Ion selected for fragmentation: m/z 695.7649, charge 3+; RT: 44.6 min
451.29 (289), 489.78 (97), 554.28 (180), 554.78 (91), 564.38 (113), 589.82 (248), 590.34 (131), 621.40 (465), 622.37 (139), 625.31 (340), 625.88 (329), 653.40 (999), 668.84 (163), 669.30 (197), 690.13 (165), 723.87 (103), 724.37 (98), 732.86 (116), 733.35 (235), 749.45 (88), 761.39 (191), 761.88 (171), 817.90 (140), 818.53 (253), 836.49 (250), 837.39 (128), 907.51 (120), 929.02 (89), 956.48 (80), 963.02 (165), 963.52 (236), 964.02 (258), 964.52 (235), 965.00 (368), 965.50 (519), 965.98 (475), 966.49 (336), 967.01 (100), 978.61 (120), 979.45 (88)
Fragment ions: y(1) 451.29; y(2) 564.38; y(3) 621.40; y(4) 749.45; y(5) 836.49; y(6) 907.51; b(5)^2+ 589.82; b(6)^2+ 625.31; b(7)^2+ 668.84; b(8)^2+ 732.86; b(9)^2+ 761.39; b(10)^2+ 817.90; y(7)^2+ or b(3)^2+ 489.78; y(8)^2+ or b(4)^2+ 554.28; y(7) or b(3) 978.61; y(3) isotope 622.37; y(5) isotope 837.39
Proposed peptide: [TMTpro]-K[TMTpro]IQEAASQGLK[TMTpro], almost certain
Mods: a TMTpro tag on the N-terminus, a TMTpro tag on K1 and a TMTpro tag on K11
Calculated mass: 2084.2775 Da
Error: -2.2 ppm
Share of listed intensity explained: 36%
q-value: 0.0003
Protein's organism: Homo sapiens
Precursor neutral mass: 2084.273 Da

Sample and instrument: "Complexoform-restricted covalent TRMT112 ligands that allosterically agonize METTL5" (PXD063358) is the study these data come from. Sample origin: Homo sapiens. Sample conditions: strain: Ramos; material: cells; extract: streptavidin enrichment of probe-labelled proteins (protein-directed ABPP); method: TMT multiplex, MS3, Orbitrap; multiplexed conditions: DMSO or competitors FWG-1A, FWG-1B, FWG-2A, FWG-2B (50 µM, 3 h) followed by alkyne probes FWG-3A, FWG-3B, FWG-4A, FWG-4B (10 µM, 1 h); fraction: 09. The digest was prepared with trypsin. Precursors were fragmented using CID. Fragment tolerance: 0.5 m/z.